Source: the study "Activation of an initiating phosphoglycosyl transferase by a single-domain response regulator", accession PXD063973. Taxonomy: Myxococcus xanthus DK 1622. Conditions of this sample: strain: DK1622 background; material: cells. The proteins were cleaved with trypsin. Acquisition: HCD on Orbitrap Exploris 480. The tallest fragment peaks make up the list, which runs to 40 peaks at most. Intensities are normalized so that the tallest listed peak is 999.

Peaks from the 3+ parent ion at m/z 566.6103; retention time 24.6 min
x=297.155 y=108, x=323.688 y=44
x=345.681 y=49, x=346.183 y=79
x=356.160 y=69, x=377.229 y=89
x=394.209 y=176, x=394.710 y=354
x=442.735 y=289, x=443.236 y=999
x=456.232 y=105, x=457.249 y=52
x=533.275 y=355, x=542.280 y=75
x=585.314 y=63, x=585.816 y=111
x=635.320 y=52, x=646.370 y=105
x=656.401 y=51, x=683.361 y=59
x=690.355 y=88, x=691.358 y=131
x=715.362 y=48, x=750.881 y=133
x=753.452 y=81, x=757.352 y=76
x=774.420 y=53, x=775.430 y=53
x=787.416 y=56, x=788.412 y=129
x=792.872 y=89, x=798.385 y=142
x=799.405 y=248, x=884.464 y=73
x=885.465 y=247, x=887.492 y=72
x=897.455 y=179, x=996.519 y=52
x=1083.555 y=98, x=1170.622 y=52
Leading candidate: IAEDWSVVDNISHGR
Probability correct: 99%
PTMs: none | Chemical formula: C73H112N22O25 | Calculated monoisotopic mass: 1696.8169 Da | Error: -4.6 ppm | Cleavages seen: 9 of 14 | Measured neutral mass: 1696.809 Da | Stretches of unproven order: E3-D4, N10-I11, S12-R15
Explained peaks: [(456.232, "y4"), (683.361, "y6"), (798.385, "y7"), (897.455, "y8"), (996.519, "y9"), (1083.555, "y10"), (542.280, "y10(2+)"), (635.320, "y11(2+)"), (757.352, "y13(2+)"), (792.872, "y14(2+)"), (533.275, "y10-H2O(2+)")]